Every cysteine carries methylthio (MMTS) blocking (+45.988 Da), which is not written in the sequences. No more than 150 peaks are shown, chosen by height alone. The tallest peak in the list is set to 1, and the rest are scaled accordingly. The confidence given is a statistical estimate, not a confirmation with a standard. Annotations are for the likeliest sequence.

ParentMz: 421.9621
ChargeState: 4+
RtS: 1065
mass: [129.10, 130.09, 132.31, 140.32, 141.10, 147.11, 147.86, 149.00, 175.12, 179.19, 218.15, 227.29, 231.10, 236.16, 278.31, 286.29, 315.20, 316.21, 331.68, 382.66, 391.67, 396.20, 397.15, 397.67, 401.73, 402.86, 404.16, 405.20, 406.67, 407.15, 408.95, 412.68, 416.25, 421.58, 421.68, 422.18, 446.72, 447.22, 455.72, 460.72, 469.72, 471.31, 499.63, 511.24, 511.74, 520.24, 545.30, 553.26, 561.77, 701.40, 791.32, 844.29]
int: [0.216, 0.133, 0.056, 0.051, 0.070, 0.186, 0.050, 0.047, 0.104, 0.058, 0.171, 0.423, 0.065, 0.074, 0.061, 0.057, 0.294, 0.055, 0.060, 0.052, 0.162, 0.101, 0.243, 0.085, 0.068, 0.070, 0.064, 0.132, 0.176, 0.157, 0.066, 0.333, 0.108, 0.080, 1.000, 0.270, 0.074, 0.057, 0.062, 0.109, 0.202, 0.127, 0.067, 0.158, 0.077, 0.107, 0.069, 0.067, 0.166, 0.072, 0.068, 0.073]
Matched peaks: 129.10 [y1-H2O], 130.09 [y1-NH3], 147.11 [y1], 218.15 [y2], 315.20 [y3], 316.21 [y3 M+1], 331.68 [b5-H2O++], 396.20 [b6-H2O++], 405.20 [b6++], 416.25 [y4], 460.72 [b7-H2O++], 469.72 [b7++], 511.24 [b8-H2O++], 511.74 [b8-H2O++ M+1], 520.24 [b8++], 545.30 [y5], 561.77 [b9-H2O++]
Possible sequences:
1. RKHEEEETTETPAK (90%)
Monoisotopic mass: 1683.8064 Da; Matched intensity: 34%; Bonds covered: 8 of 13; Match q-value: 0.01; Measured neutral mass: 1683.819 Da; Stretches of unproven order: R1-E6

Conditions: Taxonomy: Arabidopsis thaliana. Recorded for this sample: strain: Col-0; material: seedlings, 7-day-old; extract: streptavidin pull-down of biotinylated proteins, on-bead trypsin digest. Digestion of the proteins employed trypsin. The peptide ions were fragmented by HCD; the mass spectrometer was Orbitrap Exploris 480.